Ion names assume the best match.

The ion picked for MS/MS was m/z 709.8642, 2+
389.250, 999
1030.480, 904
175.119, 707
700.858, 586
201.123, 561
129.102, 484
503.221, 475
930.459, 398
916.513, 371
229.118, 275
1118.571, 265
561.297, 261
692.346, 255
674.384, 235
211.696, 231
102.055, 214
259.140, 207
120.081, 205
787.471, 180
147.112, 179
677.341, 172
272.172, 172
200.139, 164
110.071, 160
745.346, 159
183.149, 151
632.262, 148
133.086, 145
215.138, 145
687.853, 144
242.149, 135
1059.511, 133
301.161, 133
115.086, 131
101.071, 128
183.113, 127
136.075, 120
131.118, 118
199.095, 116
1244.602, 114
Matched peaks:
- E immonium, 102.055
- y1, 175.119
- internal DL-CO, 201.123
- internal LT, 215.138
- internal DL, 229.118
- y2-NH3, 259.140
- b3, 301.161
- y3, 389.250
- b5, 503.221
- y5, 561.297
- b6, 632.262
- y6, 674.384
- prec-H2O^2, 700.858
- b7, 745.346
- y7, 787.471
- y8, 916.513
- b10, 1030.480
- y10, 1118.571
- b12, 1244.602
Likeliest peptide: GSRSDELLGDLTR
Reliability: confident
Not ruled out: none close
Modified residues: none
Mass error: -1.6 ppm
Share of listed intensity explained: 64%
Bonds covered: 7 of 12
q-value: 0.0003

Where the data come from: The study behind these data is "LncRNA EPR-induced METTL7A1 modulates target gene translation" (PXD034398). Material from Mus musculus was analysed. Protein cleavage by trypsin. Analysis was carried out on Q Exactive.